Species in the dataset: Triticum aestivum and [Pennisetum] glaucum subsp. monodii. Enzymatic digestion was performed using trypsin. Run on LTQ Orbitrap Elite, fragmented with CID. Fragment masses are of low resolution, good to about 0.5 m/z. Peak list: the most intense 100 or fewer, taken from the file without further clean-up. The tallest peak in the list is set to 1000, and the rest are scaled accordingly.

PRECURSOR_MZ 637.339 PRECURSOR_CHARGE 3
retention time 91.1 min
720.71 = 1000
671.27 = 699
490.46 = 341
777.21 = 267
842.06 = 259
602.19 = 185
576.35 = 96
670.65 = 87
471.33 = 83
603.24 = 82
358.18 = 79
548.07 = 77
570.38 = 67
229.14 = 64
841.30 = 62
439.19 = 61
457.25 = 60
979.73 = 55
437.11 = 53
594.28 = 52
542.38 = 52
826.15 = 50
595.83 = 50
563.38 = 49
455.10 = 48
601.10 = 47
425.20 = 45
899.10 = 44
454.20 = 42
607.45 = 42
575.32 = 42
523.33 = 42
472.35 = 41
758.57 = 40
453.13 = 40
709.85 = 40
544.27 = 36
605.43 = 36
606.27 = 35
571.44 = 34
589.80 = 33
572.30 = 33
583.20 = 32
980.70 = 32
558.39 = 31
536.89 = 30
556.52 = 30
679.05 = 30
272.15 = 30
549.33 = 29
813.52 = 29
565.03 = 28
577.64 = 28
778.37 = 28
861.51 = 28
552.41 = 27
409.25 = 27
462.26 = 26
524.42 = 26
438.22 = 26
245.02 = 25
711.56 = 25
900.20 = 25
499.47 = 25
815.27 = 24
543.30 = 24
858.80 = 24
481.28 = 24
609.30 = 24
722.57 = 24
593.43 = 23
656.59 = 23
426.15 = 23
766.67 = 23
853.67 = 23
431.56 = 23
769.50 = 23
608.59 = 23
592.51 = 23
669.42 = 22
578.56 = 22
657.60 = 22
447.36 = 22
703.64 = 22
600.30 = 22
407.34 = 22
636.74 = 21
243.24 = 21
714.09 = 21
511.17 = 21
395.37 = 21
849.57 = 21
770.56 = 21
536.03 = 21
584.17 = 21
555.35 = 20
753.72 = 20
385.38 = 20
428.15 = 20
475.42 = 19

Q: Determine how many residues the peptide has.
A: 16 amino acid residues.

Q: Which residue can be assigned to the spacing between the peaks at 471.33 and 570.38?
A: The gap comes to 99.05. The residue that fits is valine (V), residue mass 99.07.

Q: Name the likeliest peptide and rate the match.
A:
- LDEIVVFDPLSHEQLR 99%

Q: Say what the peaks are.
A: 769.50 y6+ | 490.46 y8++ | 671.27 y11++ | 720.71 y12++ | 777.21 y13++ | 229.14 b2+ | 358.18 b3+ | 471.33 b4+ | 570.38 b5+ | 669.42 b6+

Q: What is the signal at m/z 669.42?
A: Peak at m/z 669.42, assigned b6+: the first 6 residues (LDEIVV), charge 1+.

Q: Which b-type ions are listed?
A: b2, b3, b4, b5 and b6.

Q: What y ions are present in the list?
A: y6, y8, y11, y12 and y13.

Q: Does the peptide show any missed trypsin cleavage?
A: Zero.